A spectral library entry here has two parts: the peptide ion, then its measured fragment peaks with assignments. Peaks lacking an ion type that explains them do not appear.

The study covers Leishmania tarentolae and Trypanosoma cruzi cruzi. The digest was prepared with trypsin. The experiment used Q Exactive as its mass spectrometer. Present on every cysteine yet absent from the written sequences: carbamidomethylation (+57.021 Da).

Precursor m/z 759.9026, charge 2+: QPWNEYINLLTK
147.11	20	y1
159.09	100	Imm-W
248.16	52	y2
361.24	41	y3
395.17	29	b3-NH3
588.37	28	y5
638.26	47	b5-NH3
701.45	45	y6
864.51	65	y7
Confidence in the match: near certain, 99%

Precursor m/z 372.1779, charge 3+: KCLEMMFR
84.04	19	Imm-E-H2O
84.08	46	Imm-K-NH3
86.10	13	Imm-L/I
102.06	24	Imm-E
104.05	100	Imm-M
120.08	11	Imm-F
158.09	10	y1-NH3
175.12	44	y1
227.12	6	y3²⁺
246.13	8	int. CL-CO
272.10	6	b2-NH3
274.12	10	int. CL
305.16	16	y2-NH3
322.19	61	y2
385.19	7	b3-NH3
402.22	15	b3
403.16	15	int. CLE
453.23	77	y3
513.25	8	b4-H2O
531.26	16	b4
584.27	23	y4
644.28	6	b5-H2O
Confidence in the match: near certain, 99%